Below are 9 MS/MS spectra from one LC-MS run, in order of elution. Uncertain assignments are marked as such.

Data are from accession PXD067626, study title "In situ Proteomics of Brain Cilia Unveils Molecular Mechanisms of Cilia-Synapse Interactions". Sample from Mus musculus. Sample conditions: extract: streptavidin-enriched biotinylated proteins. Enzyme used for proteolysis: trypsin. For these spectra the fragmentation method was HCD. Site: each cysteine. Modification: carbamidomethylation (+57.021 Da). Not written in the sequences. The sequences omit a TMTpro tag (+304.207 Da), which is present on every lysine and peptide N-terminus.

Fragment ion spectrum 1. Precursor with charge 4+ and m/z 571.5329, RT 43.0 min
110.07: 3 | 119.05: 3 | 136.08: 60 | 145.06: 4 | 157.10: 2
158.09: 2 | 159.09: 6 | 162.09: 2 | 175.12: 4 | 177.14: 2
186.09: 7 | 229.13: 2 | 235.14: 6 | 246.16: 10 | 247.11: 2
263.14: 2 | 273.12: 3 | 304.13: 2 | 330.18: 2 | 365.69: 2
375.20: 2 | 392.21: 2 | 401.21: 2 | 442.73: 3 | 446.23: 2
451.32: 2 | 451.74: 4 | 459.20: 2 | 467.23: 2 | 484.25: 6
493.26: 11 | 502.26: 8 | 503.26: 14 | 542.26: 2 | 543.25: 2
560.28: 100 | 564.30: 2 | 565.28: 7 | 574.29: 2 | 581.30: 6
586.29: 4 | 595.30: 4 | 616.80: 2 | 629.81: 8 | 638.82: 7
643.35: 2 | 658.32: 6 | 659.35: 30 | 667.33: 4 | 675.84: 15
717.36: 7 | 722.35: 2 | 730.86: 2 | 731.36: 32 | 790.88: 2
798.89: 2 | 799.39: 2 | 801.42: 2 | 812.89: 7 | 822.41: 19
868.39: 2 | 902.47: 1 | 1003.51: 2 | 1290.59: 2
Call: NAH(+15.99)SATTWSGQYVGGAEAR
Estimated probability: 70%
Annotation: 110.07 (imm H); 136.08 (imm Y); 145.06 (internal SG); 157.10 (internal VG); 158.09 (y1-NH3+); 159.09 (imm W); 175.12 (y1+); 186.09 (internal GQ); 229.13 (y2-NH3+); 235.14 (internal YV-CO); 246.16 (y2+); 263.14 (internal YV); 273.12 (internal SGQ); 330.18 (y7++); 365.69 (b4++); 375.20 (y3+); 392.21 (b5-H2O++); 401.21 (b5++); 442.73 (b6-H2O++); 446.23 (y4+); 451.74 (b6++); 459.20 (internal WSGQ); 493.26 (b7-H2O++); 502.26 (b7++); 503.26 (y5+); 542.26 (y6-H2O+); 543.25 (y6-NH3+); 560.28 (y6+); 586.29 (b8-H2O++); 595.30 (b8++); 629.81 (b9-H2O++); 638.82 (b9++); 643.35 (b3+); 658.32 (b10-H2O++); 659.35 (y7+); 667.33 (b10++); 722.35 (b11-H2O++); 731.36 (b11++); 801.42 (b5+); 812.89 (b12++); 822.41 (y8+); 902.47 (b6+); 1003.51 (b7+)

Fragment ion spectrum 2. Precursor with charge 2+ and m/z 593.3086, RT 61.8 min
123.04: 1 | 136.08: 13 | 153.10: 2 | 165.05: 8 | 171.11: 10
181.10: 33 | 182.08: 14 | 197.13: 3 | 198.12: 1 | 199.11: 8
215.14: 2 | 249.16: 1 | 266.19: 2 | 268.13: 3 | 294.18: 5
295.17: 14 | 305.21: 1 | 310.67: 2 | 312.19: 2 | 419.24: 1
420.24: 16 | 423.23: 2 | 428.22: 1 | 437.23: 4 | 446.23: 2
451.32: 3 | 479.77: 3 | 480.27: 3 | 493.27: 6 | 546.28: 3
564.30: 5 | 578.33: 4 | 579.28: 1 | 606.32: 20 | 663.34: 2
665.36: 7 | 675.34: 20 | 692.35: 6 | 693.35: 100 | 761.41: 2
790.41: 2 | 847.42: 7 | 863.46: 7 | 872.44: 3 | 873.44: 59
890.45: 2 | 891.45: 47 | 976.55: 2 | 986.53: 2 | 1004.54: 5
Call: DWSPTLY
Estimated probability: 99%
Mods: only the fixed ones; Monoisotopic mass: 1184.6038 Da
Annotation: 136.08 (imm Y); 171.11 (internal PT-CO); 181.10 (internal PT-H2O); 182.08 (y1+); 197.13 (internal TL-H2O); 199.11 (internal PT); 215.14 (internal TL); 294.18 (internal PTL-H2O); 295.17 (y2+); 305.21 (tag ion); 312.19 (internal PTL); 420.24 (b1+); 493.27 (y4+); 578.33 (a2+); 606.32 (b2+); 665.36 (a3+); 675.34 (b3-H2O+); 693.35 (b3+); 790.41 (b4+); 863.46 (a5+); 873.44 (b5-H2O+); 891.45 (b5+); 976.55 (a6+); 986.53 (b6-H2O+); 1004.54 (b6+)

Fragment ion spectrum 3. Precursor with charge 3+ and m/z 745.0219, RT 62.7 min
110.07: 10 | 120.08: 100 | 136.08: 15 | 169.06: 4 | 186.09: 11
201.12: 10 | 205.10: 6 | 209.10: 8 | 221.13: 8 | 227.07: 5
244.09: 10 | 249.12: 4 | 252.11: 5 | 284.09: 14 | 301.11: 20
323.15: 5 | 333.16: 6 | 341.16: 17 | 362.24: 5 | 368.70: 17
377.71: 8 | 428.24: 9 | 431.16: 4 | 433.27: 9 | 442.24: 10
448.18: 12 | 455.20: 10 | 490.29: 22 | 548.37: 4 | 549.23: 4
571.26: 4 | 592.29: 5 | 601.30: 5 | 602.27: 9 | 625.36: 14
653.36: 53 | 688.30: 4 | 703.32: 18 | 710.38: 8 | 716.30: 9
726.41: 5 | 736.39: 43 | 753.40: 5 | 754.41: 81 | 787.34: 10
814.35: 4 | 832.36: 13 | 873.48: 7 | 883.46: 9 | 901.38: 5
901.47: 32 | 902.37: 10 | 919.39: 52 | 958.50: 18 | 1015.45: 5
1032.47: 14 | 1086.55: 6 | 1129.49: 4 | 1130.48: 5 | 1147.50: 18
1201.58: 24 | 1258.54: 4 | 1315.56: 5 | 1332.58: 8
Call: GAGYTFGQDISETFNHAN
Estimated probability: 99%
Mods: only the fixed ones; Monoisotopic mass: 2232.0408 Da
Annotation: 110.07 (imm H); 120.08 (imm F); 136.08 (imm Y); 186.09 (y2-H2O+); 201.12 (internal IS); 205.10 (internal FG); 209.10 (internal HA); 221.13 (internal TF-CO); 244.09 (internal QD); 249.12 (internal TF); 252.11 (internal NH); 301.11 (internal GQD); 323.15 (y3-H2O+); 333.16 (internal FGQ); 341.16 (y3+); 362.24 (b1+); 433.27 (b2+); 448.18 (internal FGQD); 455.20 (y4+); 490.29 (b3+); 602.27 (y5+); 625.36 (a4+); 653.36 (b4+); 703.32 (y6+); 726.41 (a5+); 736.39 (b5-H2O+); 754.41 (b5+); 814.35 (y7-H2O+); 832.36 (y7+); 873.48 (a6+); 883.46 (b6-H2O+); 901.38 (y8-H2O+); 901.47 (b6+); 902.37 (y8-NH3+); 919.39 (y8+); 958.50 (b7+); 1015.45 (y9-NH3+); 1032.47 (y9+); 1086.55 (b8+); 1129.49 (y10-H2O+); 1130.48 (y10-NH3+); 1147.50 (y10+); 1201.58 (b9+); 1258.54 (y11-NH3+); 1315.56 (y12-NH3+); 1332.58 (y12+)

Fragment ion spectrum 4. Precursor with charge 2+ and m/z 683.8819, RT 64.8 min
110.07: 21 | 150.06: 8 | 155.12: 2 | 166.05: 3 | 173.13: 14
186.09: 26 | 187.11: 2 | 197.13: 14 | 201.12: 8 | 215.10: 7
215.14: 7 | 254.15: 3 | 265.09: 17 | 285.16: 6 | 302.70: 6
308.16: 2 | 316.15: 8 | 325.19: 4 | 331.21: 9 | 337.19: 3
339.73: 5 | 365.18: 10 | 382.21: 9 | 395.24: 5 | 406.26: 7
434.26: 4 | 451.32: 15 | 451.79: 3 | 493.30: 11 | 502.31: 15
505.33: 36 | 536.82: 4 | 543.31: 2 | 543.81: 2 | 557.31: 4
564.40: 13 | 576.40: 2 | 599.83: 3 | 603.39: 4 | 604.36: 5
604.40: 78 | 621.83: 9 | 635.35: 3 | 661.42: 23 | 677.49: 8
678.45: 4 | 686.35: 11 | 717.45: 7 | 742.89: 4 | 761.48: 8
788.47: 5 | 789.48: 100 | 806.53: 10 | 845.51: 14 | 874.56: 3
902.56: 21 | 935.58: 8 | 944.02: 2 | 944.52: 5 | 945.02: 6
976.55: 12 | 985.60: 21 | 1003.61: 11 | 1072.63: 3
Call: TVVGQITVDM
Estimated probability: 99%
Mods: only the fixed ones; Monoisotopic mass: 1365.7498 Da
Annotation: 150.06 (y1+); 173.13 (internal TV-CO); 186.09 (internal GQ); 187.11 (internal VD-CO); 197.13 (internal IT-H2O); 201.12 (internal TV); 215.10 (internal VD); 215.14 (internal IT); 265.09 (y2+); 285.16 (internal VGQ); 316.15 (internal TVD); 406.26 (b1+); 505.33 (b2+); 576.40 (a3+); 604.40 (b3+); 661.42 (b4+); 761.48 (a5+); 789.48 (b5+); 874.56 (a6+); 902.56 (b6+); 985.60 (b7-H2O+); 1003.61 (b7+)

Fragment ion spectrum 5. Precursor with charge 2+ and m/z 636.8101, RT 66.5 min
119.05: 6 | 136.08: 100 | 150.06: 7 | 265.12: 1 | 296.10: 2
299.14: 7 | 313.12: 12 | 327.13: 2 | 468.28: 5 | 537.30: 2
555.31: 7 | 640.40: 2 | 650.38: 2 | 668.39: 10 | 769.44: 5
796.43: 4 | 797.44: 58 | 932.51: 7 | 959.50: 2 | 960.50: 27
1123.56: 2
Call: YSLEYYM
Estimated probability: 99%
Mods: only the fixed ones; Monoisotopic mass: 1271.6069 Da
Annotation: 136.08 (imm Y); 150.06 (y1+); 299.14 (internal YY-CO); 313.12 (y2+); 327.13 (internal YY); 468.28 (b1+); 537.30 (b2-H2O+); 555.31 (b2+); 640.40 (a3+); 650.38 (b3-H2O+); 668.39 (b3+); 769.44 (a4+); 797.44 (b4+); 932.51 (a5+); 960.50 (b5+); 1123.56 (b6+)

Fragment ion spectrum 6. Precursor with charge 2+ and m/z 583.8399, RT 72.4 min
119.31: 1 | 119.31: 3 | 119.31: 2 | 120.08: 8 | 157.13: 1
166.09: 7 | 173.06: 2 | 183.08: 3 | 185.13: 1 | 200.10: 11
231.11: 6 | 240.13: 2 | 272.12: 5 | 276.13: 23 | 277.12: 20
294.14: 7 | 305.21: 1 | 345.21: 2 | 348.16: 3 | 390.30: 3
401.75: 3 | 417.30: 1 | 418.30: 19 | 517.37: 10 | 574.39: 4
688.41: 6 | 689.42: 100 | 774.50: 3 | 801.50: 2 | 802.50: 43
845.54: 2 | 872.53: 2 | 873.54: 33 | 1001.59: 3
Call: IVGDLAQF
Estimated probability: 99%
Mods: only the fixed ones; Monoisotopic mass: 1165.6668 Da
Annotation: 120.08 (imm F); 157.13 (internal LA-CO); 166.09 (y1+); 173.06 (internal GD); 185.13 (internal LA); 200.10 (internal AQ); 272.12 (internal VGD); 276.13 (y2-H2O+); 277.12 (y2-NH3+); 294.14 (y2+); 305.21 (tag ion); 348.16 (y3-NH3+); 390.30 (a1+); 418.30 (b1+); 517.37 (b2+); 574.39 (b3+); 689.42 (b4+); 774.50 (a5+); 802.50 (b5+); 845.54 (a6+); 873.54 (b6+); 1001.59 (b7+)

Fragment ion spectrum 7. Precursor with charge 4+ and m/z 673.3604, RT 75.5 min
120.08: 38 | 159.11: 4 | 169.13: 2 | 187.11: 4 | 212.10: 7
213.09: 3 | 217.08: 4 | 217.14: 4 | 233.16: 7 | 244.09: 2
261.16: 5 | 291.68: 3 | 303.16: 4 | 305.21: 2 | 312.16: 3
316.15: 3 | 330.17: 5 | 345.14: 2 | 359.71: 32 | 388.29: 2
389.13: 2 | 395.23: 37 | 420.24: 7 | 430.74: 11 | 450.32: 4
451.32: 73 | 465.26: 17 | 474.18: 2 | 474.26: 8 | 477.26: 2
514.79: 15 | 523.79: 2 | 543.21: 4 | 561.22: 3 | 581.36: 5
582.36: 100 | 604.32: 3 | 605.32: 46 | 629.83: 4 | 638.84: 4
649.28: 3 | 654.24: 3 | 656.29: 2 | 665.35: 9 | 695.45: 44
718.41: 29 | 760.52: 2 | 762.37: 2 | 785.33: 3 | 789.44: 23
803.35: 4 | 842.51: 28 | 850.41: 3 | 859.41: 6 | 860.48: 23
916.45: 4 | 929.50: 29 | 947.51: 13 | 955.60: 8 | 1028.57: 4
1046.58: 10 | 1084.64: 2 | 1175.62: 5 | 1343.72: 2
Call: N(+0.98)GQLAASVETAGDSELFLMK
Estimated probability: 99%
Mods: deamidation on N1; Monoisotopic mass: 2689.4130 Da
Annotation: 120.08 (imm F); 159.11 (internal SV-CO); 187.11 (internal SV); 217.08 (internal SE); 233.16 (internal LF-CO); 244.09 (internal AGD); 261.16 (internal LF); 291.68 (y2++); 305.21 (tag ion); 312.16 (internal VET-H2O); 316.15 (internal SVE); 330.17 (internal VET); 345.14 (internal TAGD); 389.13 (internal GDSE); 420.24 (b1+); 451.32 (y1+); 477.26 (b2+); 582.36 (y2+); 605.32 (b3+); 695.45 (y3+); 718.41 (b4+); 789.44 (b5+); 842.51 (y4+); 860.48 (b6+); 929.50 (b7-H2O+); 947.51 (b7+); 955.60 (y5+); 1028.57 (b8-H2O+); 1046.58 (b8+); 1084.64 (y6+); 1175.62 (b9+); 1343.72 (y9+)

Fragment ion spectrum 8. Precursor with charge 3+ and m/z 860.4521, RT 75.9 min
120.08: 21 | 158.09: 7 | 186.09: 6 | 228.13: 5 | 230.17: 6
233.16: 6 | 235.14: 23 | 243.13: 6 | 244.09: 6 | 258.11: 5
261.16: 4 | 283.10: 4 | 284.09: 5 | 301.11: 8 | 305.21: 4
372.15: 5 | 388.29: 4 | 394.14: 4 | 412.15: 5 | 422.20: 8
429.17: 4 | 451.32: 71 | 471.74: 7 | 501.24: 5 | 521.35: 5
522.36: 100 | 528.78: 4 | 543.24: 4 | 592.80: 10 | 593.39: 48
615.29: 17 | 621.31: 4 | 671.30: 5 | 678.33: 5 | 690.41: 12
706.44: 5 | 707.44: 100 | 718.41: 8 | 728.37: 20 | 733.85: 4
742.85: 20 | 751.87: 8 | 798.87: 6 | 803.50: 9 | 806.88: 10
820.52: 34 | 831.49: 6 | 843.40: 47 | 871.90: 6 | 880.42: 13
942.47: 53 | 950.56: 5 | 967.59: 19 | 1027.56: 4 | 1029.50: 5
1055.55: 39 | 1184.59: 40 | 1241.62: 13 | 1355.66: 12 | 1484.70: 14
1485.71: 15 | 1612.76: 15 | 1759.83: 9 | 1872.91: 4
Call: GTYGSHGLEIVMLSFHGSRAR
Estimated probability: 30%
Lower-ranked matches: RISADFEVGDSMASEEVK via the M+1 peak (prob. 5%)
Annotation for the leading candidate: 120.08 (imm F); 158.09 (y1-NH3+); 305.21 (tag ion)

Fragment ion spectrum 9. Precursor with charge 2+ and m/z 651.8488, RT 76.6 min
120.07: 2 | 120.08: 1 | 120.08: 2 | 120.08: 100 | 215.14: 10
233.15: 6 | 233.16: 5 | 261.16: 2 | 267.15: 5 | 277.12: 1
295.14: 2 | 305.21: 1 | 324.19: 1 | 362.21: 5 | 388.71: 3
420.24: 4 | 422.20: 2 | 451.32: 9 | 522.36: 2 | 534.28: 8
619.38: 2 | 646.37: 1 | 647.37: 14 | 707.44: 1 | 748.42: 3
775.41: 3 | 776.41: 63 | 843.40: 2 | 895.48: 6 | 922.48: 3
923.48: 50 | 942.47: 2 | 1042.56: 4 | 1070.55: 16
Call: DNLEFFLT
Estimated probability: 99%
Mods: only the fixed ones; Monoisotopic mass: 1301.6828 Da
Annotation: 120.07 (y1+); 120.08 (imm F); 215.14 (y2-H2O+); 233.15 (y2+); 233.16 (internal FL-CO); 261.16 (internal FL); 267.15 (internal FF-CO); 277.12 (internal EF); 295.14 (internal FF); 305.21 (tag ion); 362.21 (y3-H2O+); 420.24 (b1+); 534.28 (b2+); 619.38 (a3+); 647.37 (b3+); 748.42 (a4+); 776.41 (b4+); 895.48 (a5+); 923.48 (b5+); 1042.56 (a6+); 1070.55 (b6+)